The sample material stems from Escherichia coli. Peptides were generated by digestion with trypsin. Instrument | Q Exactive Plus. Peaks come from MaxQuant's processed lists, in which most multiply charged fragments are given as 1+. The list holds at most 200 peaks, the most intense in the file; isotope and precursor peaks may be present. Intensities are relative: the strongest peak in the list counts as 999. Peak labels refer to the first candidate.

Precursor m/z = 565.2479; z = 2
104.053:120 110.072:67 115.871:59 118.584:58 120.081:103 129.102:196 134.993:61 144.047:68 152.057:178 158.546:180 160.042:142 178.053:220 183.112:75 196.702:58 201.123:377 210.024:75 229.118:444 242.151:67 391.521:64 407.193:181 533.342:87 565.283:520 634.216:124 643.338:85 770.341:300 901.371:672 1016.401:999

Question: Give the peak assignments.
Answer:
- immonium M, 104.053
- immonium F, 120.081
- y1-H2O, 129.102
- a2, 201.123
- b2, 229.118
- y3, 407.193
- y6, 770.341
- y7, 901.371
- y8, 1016.401

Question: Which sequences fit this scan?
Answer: IDMSEFMEK
Posterior probability: 99%